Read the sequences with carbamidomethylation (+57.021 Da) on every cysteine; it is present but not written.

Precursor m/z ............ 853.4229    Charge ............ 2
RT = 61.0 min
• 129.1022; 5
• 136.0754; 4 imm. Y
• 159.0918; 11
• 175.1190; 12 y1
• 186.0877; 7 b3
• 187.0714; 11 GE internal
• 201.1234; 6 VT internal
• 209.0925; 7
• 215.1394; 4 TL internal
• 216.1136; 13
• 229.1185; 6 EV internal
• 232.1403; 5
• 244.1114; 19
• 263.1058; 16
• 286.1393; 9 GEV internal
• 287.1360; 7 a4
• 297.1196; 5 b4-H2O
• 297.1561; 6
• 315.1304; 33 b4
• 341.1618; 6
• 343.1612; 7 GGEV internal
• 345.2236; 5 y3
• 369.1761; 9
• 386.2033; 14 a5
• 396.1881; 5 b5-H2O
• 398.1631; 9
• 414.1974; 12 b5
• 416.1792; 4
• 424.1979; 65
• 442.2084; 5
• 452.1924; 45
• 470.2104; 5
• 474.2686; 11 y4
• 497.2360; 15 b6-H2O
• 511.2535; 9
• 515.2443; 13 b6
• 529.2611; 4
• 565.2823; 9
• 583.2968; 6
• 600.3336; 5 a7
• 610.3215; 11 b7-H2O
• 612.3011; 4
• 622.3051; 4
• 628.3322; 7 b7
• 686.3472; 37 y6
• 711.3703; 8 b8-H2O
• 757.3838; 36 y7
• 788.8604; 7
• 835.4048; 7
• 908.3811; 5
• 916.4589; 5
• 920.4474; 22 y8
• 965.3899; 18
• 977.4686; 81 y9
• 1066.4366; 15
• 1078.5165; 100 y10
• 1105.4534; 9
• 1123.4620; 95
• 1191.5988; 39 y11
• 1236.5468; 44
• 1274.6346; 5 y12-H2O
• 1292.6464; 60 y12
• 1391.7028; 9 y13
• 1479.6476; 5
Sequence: AGGEVTLTGYAPDEAVR
Probability correct: 0.99
Lower-ranked matches: none found
Calculated mass: 1704.8319 Da; Share of listed intensity explained: 56%; Bond coverage: 12 of 16; Protein match: BON domain-containing protein (EHO51_09180, A0A3G8M9G8); Residues whose order the peaks leave open: A1-G3, P12-D13, A15-V16

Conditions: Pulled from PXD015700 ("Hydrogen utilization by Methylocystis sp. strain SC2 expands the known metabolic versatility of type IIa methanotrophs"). The sample was sourced from Methylocystis hydrogenophila. The sample: strain: SC2; material: cells. Digestion enzyme: trypsin. Spectrometer: Q Exactive.